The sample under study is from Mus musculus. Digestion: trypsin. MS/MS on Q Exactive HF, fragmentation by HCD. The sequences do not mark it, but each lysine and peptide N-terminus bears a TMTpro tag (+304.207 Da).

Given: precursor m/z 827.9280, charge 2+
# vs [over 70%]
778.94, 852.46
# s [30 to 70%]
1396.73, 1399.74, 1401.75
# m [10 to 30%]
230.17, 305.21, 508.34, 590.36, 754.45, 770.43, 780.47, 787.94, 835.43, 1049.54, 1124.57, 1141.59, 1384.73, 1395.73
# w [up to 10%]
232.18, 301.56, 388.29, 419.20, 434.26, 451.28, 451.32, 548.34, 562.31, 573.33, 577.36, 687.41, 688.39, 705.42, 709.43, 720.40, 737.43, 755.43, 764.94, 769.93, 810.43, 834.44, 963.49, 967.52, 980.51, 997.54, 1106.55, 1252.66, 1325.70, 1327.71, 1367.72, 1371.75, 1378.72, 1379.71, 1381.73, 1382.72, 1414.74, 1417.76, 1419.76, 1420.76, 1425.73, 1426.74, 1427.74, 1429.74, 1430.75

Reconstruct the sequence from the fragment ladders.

The precursor's neutral mass is 1653.841 Da, given m/z 827.9280 and charge 2+.

b series from the N-terminal end, starting value H+ (1.007):
b1 434.26: +433.25 = E with the terminal +304.21
b2 590.36: +156.10 = R
b3 737.43: +147.07 = F
b4 852.46: +115.03 = D
b5 980.51: +128.05 = Q
From the last b ion to the whole peptide (MH+, less water): 656.33 = an unassigned stretch

Combined: ERFDQ[gap 656.33]. These steps give only the mass of each gap.

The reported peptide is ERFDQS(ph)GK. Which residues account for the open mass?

S(ph)GK(tmtpro) weighs 656.322, for the gap of 656.33.
Calculated mass 1653.837 Da; observed 1653.841 Da.

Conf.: 0.99
Identified fragments: {"y1": 451.32, "y2": 508.34, "b1": 434.26, "b2": 590.36, "b3": 737.43, "b4": 852.46, "b5": 980.51, "y3-98": 577.36, "y4-98": 705.42, "y6-98": 967.52, "y7-98^2": 562.31, "b2-17": 573.33, "b3-17": 720.40, "b4-18": 834.44, "b4-17": 835.43, "b5-17": 963.49, "b6-98": 1049.54, "b7-98": 1106.55, "a3": 709.43, "prec-98^2": 778.94, "internal RFD": 419.20, "intact tag": 305.21}